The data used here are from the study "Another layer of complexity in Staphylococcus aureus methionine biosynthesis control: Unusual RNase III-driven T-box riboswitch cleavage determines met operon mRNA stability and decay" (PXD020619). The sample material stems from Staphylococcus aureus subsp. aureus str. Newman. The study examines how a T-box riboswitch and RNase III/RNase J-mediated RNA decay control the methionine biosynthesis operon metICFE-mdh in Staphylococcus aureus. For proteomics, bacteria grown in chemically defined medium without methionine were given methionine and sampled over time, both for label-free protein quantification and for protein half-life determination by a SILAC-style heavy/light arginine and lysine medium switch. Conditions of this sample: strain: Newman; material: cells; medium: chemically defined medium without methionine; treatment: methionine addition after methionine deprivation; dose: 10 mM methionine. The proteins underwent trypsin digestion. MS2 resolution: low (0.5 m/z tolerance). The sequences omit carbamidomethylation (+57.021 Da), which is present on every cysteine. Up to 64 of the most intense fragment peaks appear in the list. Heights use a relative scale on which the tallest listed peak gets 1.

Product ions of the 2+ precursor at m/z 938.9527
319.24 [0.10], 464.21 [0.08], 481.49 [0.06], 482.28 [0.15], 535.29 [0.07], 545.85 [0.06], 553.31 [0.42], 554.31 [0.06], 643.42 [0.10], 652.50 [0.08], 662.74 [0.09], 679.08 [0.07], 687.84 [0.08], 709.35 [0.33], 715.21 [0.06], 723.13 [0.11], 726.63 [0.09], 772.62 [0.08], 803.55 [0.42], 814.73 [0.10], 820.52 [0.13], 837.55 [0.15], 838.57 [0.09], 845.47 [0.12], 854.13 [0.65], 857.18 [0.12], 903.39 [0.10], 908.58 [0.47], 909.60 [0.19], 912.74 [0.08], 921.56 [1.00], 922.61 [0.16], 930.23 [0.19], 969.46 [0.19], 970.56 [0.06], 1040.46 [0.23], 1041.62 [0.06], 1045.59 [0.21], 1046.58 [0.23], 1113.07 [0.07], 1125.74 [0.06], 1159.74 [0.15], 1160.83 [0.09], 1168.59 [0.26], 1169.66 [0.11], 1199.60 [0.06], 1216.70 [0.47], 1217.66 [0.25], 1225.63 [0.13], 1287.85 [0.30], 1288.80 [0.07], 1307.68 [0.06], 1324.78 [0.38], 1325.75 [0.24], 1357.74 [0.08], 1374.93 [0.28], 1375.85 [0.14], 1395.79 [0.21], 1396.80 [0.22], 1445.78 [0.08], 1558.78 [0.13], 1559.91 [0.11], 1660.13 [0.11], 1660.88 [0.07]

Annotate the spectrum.
y3 at 319.24 | y4 at 482.28 | y5 at 553.31 | y6 at 652.50 | y7 at 709.35 | y8 at 837.55 | y9 at 908.58 | y10 at 1045.59 | y11 at 1159.74 | y12 at 1216.70 | y13 at 1287.85 | y14 at 1374.93 | y14^2 at 687.84 | y15 at 1445.78 | y16^2 at 803.55 | y17^2 at 854.13 | b10 at 969.46 | b11 at 1040.46 | b12 at 1168.59 | b13 at 1225.63 | b14 at 1324.78 | b15 at 1395.79 | b16 at 1558.78 | y4-H2O at 464.21 | y5-H2O at 535.29 | y8-NH3 at 820.52 | y12-NH3 at 1199.60 | y14-NH3 at 1357.74 | y14-H2O^2 at 679.08 | b7-H2O at 643.42 | b14-NH3 at 1307.68 | precursor-H2O^2 at 930.23 | y5 isotope at 554.31 | y8 isotope at 838.57 | y9 isotope at 909.60 | b10 isotope at 970.56 | b11 isotope at 1041.62 | y11 isotope at 1160.83 | b12 isotope at 1169.66 | y12 isotope at 1217.66 | y13 isotope at 1288.80 | b14 isotope at 1325.75 | y14 isotope at 1375.85 | b15 isotope at 1396.80 | b16 isotope at 1559.91

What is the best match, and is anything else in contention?
GITCASAGNHAQGVAYTAK
Conf.: 99%

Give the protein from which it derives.
L-threonine dehydratase biosynthetic IlvA (ilvA, Q99SJ1), residues 75 to 93.

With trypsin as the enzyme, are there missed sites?
No.

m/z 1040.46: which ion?
Peak m/z 1040.46 -> b11: the first 11 residues (GITCASAGNHA), charge 1+.